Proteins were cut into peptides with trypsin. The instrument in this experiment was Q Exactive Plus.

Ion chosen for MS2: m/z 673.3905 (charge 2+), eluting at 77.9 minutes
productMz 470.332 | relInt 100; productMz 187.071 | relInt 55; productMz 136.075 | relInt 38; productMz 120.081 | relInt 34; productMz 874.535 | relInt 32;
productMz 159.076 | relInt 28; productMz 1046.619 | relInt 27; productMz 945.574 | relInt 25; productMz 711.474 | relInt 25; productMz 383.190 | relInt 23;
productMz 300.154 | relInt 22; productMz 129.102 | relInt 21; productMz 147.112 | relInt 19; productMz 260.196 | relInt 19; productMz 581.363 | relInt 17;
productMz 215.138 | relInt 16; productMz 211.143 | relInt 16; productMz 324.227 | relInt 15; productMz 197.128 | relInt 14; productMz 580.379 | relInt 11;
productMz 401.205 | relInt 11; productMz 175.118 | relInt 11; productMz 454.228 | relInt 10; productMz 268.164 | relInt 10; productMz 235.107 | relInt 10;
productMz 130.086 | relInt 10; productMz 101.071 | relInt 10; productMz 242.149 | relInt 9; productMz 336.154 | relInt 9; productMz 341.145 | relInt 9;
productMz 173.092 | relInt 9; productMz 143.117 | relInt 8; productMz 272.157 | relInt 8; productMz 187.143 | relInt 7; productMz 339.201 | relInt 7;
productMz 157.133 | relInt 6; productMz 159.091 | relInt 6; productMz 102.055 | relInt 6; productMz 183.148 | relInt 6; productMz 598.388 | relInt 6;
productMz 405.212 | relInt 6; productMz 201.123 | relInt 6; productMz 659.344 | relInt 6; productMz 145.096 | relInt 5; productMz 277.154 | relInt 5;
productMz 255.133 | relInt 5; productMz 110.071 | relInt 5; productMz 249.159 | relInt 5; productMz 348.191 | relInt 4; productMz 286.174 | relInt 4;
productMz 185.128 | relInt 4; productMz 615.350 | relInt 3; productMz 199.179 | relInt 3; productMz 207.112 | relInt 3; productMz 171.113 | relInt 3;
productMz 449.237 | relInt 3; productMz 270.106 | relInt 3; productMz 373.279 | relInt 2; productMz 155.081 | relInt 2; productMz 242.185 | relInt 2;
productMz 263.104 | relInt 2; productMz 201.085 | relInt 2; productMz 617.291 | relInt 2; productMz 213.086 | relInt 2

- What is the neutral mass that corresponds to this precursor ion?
  Using (m/z − 1.00728) × 2, the mass is 1344.766 Da.

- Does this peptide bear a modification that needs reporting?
  No, none.

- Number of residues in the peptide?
  Residues: 12.

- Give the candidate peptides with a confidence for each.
  #1 DALTAYLQPLLK [almost certain, 99%]

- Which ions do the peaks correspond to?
  147.112 (y1) | 260.196 (y2) | 373.279 (y3) | 470.332 (y4) | 598.388 (y5) | 711.474 (y6) | 874.535 (y7) | 945.574 (y8) | 1046.619 (y9) | 187.071 (b2) | 300.154 (b3) | 401.205 (b4) | 129.102 (y1-H2O) | 130.086 (y1-NH3) | 242.185 (y2-H2O) | 581.363 (y5-NH3) | 383.190 (b4-H2O) | 454.228 (b5-H2O) | 617.291 (b6-H2O) | 159.076 (a2) | 272.157 (a3) | 145.096 (int TA-CO) | 155.081 (int TA-H2O) | 157.133 (int AL-CO) | 173.092 (int TA) | 183.148 (int PL-CO) | 185.128 (int AL) | 187.143 (int LT-CO) | 197.128 (int LT-H2O) | 207.112 (int AY-CO) | 211.143 (int PL) | 215.138 (int LT) | 235.107 (int AY) | 242.149 (int LQ) | 249.159 (int YL-CO) | 268.164 (int ALT-H2O) | 277.154 (int YL) | 286.174 (int ALT) | 324.227 (int PLL) | 336.154 (int TAY) | 339.201 (int LQP) | 348.191 (int AYL) | 405.212 (int YLQ) | 449.237 (int LTAY) | 101.071 (Q immonium) | 136.075 (Y immonium)

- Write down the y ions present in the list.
  y1, y2, y3, y4, y5, y6, y7, y8 and y9.

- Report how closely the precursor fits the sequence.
  Expected m/z 673.3899; deviation +0.8 ppm.

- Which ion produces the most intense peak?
  Identity of m/z 470.332: y4 - the last 4 residues (PLLK), charge 1+.